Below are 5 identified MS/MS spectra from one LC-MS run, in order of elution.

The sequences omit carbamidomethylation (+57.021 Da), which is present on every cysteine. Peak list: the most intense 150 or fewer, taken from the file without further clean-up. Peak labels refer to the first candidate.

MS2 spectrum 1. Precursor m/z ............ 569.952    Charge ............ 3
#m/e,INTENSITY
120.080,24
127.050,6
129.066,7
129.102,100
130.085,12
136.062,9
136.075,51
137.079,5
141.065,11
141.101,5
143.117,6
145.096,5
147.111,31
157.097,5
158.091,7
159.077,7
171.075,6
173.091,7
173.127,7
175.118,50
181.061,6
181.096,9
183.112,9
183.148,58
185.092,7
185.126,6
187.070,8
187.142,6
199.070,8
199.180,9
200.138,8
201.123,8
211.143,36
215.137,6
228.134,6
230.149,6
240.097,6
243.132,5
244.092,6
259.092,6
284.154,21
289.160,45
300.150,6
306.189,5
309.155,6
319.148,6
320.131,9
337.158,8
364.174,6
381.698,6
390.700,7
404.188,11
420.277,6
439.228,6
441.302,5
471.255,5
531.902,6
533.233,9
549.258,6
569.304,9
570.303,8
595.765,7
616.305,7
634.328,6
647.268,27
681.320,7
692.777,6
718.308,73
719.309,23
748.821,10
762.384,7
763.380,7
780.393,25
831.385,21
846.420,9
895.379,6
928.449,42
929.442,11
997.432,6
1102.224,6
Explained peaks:
175.118: y1 +R
289.160: y2 +N
404.188: y3 +D
533.233: y4 +E
647.268: y5 +N
718.308: y6 +A
831.385: y7 +L
928.449: y8 +P
337.158: b3 +QAH
780.393: b7
390.700: b7^2
439.228: b8^2 +P
158.091: y1-NH3
319.148: b3-H2O
320.131: b3-NH3
634.328: b6-H2O
762.384: b7-H2O
381.698: b7-H2O^2
719.309: y6 isotope
Ranked matches: {"QAHLTTQPLANEDNR": "high"}
Modifications: none
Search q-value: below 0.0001
From protein: Uncharacterized protein (PTTT1_LOCUS37447, A0A8J9X7G9)
Residues: 36-50
Species: Phaeodactylum tricornutum
Stretches of unproven order: Q1-H3, L4-Q7

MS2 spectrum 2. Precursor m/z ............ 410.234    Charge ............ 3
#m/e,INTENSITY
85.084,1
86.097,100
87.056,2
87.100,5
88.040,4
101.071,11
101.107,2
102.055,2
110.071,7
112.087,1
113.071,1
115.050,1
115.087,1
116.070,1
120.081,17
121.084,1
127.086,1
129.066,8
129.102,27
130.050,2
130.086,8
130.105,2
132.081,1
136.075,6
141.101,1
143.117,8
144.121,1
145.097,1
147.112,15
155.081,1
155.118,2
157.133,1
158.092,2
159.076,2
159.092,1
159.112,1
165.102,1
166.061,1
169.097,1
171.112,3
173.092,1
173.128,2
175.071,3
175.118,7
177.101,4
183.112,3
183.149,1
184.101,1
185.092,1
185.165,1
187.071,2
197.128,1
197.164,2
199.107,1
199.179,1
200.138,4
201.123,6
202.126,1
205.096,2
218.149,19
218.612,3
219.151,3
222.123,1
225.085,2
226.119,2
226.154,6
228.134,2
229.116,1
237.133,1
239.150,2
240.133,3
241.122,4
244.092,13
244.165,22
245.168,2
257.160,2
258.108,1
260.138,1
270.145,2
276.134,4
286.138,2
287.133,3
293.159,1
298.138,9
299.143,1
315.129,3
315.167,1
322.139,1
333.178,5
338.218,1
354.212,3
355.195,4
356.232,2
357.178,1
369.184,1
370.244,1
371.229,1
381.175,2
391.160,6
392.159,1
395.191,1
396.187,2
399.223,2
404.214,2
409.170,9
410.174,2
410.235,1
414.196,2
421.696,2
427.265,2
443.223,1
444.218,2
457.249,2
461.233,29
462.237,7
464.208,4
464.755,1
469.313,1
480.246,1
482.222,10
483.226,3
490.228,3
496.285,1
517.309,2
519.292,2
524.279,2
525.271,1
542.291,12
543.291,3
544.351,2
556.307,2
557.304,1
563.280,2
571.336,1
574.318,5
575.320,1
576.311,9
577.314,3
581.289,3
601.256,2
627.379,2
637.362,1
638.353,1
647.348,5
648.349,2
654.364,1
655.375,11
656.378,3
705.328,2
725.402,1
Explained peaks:
147.112: y1 +K
218.149: y2 +A
333.178: y3 +D
404.214: y4 +A
461.233: y5 +G
574.318: y6 +I
257.160: b2 +KQ
356.232: b3 +V
427.265: b4 +A
542.291: b5 +D
655.375: b6 +L
129.102: y1-H2O
130.086: y1-NH3
200.138: y2-H2O
201.123: y2-NH3
315.167: y3-H2O
443.223: y5-H2O
556.307: y6-H2O
239.150: b2-H2O
240.133: b2-NH3
120.081: b2-H2O^2
338.218: b3-H2O
524.279: b5-H2O
637.362: b6-H2O
638.353: b6-NH3
101.107: a1
627.379: a6
410.235: precursor^3
129.066: int. GA
143.117: int. VA-CO
159.076: int. AD-CO
171.112: int. VA
187.071: int. AD
228.134: int. QV
229.116: int. DL
244.092: int. GAD
258.108: int. ADA
286.138: int. VAD
315.129: int. GADA
357.178: int. IGAD
399.223: int. VADL
414.196: int. QVAD
86.097: imm L/I
88.040: imm D
101.071: imm Q
87.100: imm L/I isotope
130.105: y1-H2O isotope
144.121: int. VA-CO isotope
202.126: y2-NH3 isotope
219.151: y2 isotope
462.237: y5 isotope
543.291: b5 isotope
575.320: y6 isotope
656.378: b6 isotope
Ranked matches: {"KQVADLIGADAK": "high"}
Modifications: none
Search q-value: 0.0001
From protein: cysteine desulfurase (PTTT1_LOCUS46423, A0A8J9X822)
Residues: 46-57
Species: Phaeodactylum tricornutum
Stretches of unproven order: K1-Q2

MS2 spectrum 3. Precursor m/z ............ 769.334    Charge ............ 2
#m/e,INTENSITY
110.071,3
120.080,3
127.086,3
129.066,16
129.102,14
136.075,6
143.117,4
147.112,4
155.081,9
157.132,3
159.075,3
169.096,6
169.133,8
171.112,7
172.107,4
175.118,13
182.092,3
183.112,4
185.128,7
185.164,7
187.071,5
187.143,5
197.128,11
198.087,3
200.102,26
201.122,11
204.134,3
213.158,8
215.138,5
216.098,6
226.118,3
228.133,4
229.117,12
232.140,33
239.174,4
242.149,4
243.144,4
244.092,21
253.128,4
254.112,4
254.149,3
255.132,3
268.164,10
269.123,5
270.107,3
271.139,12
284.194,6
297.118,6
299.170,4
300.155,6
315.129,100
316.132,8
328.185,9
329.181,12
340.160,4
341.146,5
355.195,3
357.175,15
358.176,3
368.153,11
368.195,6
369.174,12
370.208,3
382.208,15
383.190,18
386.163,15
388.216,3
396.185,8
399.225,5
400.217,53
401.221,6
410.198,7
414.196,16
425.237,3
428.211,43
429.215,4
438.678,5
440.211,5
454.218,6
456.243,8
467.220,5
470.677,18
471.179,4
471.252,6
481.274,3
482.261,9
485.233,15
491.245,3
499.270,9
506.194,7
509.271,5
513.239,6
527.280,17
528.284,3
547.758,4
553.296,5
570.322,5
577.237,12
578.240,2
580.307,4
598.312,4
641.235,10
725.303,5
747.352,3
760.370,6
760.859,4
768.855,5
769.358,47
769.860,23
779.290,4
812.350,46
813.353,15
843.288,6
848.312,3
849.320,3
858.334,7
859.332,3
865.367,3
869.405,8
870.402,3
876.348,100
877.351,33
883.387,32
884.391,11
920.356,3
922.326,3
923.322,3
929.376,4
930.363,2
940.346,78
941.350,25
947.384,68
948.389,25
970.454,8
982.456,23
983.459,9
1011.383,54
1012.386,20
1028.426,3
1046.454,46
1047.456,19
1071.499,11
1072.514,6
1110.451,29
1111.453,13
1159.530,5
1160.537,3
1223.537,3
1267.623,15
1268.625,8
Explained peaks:
175.118: y1 +R
232.140: y2 +G
641.235: y5 +M[Oxidation]M[Oxidation]D
843.288: y7 +SD
940.346: y8 +P
470.677: y8^2
1011.383: y9 +A
506.194: y9^2
1110.451: y10 +V
1223.537: y11 +I
129.066: b2 +AG
200.102: b3 +A
315.129: b4 +D
428.211: b5 +I
527.280: b6 +V
598.312: b7 +A
577.237: y5-CH4SO
779.290: y7-CH4SO
876.348: y8-CH4SO
438.678: y8-CH4SO^2
947.384: y9-CH4SO
1046.454: y10-CH4SO
1159.530: y11-CH4SO
725.303: y14-NH3^2
182.092: b3-H2O
297.118: b4-H2O
410.198: b5-H2O
509.271: b6-H2O
580.307: b7-H2O
172.107: a3
400.217: a5
570.322: a7
244.092: int. GAD
268.164: int. VAP
284.194: int. IVA
300.155: int. ADI
328.185: int. DIV
355.195: int. VAPS
357.175: int. GADI
399.225: int. ADIV
316.132: b4 isotope
358.176: int. GADI isotope
401.221: a5 isotope
429.215: b5 isotope
471.179: y8^2 isotope
528.284: b6 isotope
578.240: y5-CH4SO isotope
877.351: y8-CH4SO isotope
941.350: y8 isotope
948.389: y9-CH4SO isotope
1012.386: y9 isotope
1047.456: y10-CH4SO isotope
1111.453: y10 isotope
1160.537: y11-CH4SO isotope
Ranked matches: {"AGADIVAPSDM[Oxidation]M[Oxidation]DGR": "high"}
Modifications: oxidation on M11 and oxidation on M12
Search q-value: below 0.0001
From protein: Delta-aminolevulinic acid dehydratase (PHATRDRAFT_50723, B7FSN7)
Residues: 232-246
Species: Phaeodactylum tricornutum
Stretches of unproven order: A1-G2, S9-D10, M11-D13

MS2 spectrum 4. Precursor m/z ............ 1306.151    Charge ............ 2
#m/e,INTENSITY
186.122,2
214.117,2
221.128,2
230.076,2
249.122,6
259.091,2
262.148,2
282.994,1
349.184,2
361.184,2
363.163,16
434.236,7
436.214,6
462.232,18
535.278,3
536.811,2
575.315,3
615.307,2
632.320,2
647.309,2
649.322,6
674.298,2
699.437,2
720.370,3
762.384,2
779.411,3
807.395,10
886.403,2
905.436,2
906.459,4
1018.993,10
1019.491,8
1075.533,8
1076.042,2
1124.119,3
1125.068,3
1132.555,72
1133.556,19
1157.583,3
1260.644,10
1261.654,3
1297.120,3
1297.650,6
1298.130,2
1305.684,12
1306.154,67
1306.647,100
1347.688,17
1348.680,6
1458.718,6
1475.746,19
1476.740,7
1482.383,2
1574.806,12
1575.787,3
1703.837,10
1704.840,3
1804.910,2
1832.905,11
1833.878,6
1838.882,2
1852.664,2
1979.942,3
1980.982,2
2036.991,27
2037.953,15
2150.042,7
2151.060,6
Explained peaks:
262.148: y2 +SR
349.184: y3 +S
436.214: y4 +S
535.278: y5 +V
649.322: y6 +N
720.370: y7 +A
807.395: y8 +S
906.459: y9 +V
1132.555: y11 +PE
1260.644: y12 +K
1347.688: y13 +S
1475.746: y14 +Q
1574.806: y15 +V
1703.837: y16 +E
1832.905: y17 +E
1979.942: y18 +F
2036.991: y19 +G
1018.993: y19^2
2150.042: y20 +I
1075.533: y20^2
1125.068: y21^2 +V
249.122: b2 +TF
363.163: b3 +N
462.232: b4 +V
575.315: b5 +I
779.411: b7 +GF
1804.910: b16
1458.718: y14-NH3
615.307: b6-NH3
762.384: b7-NH3
221.128: a2
434.236: a4
1297.120: precursor-H2O^2
1297.650: precursor-NH3^2
1306.154: precursor^2
186.122: int. NV-CO
214.117: int. NV
259.091: int. EE
361.184: int. FNV
1019.491: y19^2 isotope
1076.042: y20^2 isotope
1133.556: y11 isotope
1261.654: y12 isotope
1306.647: precursor^2 isotope
1348.680: y13 isotope
1476.740: y14 isotope
1704.840: y16 isotope
2151.060: y20 isotope
Ranked matches: {"TFNVIGFEEVQSKPEVSANVSSSR": "high"}
Modifications: none
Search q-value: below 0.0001
From protein: ATP-dependent zinc metalloprotease FtsH (ftsH, A0A6B9XNC3)
Residues: 25-48
Species: Phaeodactylum tricornutum
Stretches of unproven order: T1-F2, P14-E15, S23-R24

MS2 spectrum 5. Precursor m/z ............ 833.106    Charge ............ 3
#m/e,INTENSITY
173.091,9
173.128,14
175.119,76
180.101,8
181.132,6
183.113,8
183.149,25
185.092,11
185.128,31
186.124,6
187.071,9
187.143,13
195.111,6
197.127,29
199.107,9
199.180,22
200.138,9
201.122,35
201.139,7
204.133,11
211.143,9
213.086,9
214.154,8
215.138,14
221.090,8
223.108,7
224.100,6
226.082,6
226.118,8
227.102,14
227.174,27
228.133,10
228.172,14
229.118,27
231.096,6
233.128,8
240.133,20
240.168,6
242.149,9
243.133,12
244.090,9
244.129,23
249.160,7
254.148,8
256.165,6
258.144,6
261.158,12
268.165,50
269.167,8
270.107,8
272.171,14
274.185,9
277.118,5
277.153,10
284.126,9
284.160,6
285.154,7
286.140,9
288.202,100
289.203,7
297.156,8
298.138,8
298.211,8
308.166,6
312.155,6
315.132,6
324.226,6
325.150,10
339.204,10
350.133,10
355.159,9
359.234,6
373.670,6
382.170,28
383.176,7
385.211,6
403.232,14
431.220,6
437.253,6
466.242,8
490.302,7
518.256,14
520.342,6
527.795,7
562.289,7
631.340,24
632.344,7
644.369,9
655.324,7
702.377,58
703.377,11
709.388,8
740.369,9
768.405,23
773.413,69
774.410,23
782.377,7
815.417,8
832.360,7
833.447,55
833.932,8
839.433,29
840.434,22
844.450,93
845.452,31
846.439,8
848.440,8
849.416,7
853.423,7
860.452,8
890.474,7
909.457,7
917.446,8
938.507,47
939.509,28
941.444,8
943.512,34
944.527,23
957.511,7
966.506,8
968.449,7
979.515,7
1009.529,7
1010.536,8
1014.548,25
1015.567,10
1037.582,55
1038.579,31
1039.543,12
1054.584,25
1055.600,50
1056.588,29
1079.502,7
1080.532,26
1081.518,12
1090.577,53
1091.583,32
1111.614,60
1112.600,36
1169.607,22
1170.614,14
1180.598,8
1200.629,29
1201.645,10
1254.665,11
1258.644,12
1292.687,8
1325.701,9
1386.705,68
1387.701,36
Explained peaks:
175.119: y1 +R
288.202: y2 +L
403.232: y3 +D
518.256: y4 +D
702.377: y6 +AL
773.413: y7 +A
844.450: y8 +A
943.512: y9 +V
1014.548: y10 +A
1111.614: y11 +P
185.128: b2 +AI
298.211: b3 +L
631.340: b6 +FGE
768.405: b7 +H
839.433: b8 +A
938.507: b9 +V
1037.582: b10 +V
1200.629: b11 +Y
1386.705: b13 +GE
187.071: int. GE
199.107: int. EP-CO
199.180: int. IL-CO
201.122: int. LD-CO
221.090: int. YG
227.102: int. EP
227.174: int. IL
229.118: int. LD
242.149: int. AVA
256.165: int. AAL
261.158: int. LF
268.165: int. PAV
284.126: int. GEP
298.138: int. EPA
339.204: int. PAVA
350.133: int. YGE
355.159: int. GEPA
269.167: int. PAV isotope
289.203: y2 isotope
632.344: b6 isotope
703.377: y6 isotope
774.410: y7 isotope
840.434: b8 isotope
845.452: y8 isotope
939.509: b9 isotope
1038.579: b10 isotope
1387.701: b13 isotope
Ranked matches: {"AILFGEHAVVYGEPAVAAALDDLR": "high"}
Modifications: none
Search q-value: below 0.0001
From protein: Mevalonate kinase (MK, B7FRB3)
Residues: 20-43
Species: Phaeodactylum tricornutum
Stretches of unproven order: A1-I2, F4-E6, G12-E13, A19-L20

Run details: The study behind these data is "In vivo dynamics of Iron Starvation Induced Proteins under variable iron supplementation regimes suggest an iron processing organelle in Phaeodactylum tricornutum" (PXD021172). Derived from Phaeodactylum tricornutum. Cells grown in Mf medium, then 3 days iron-deficient ± 1 µM Ga(III)-DFCH; sonication with digitonin, acetone precipitation, trypsin digestion, ZipTip desalting; nanoLC C18 50 cm, 2 h gradient, Q Exactive Plus, HCD Top20 DDA. Experimental condition: material: cells. Protein digestion was performed with trypsin. The mass spectrometer used for acquisition was Q Exactive Plus.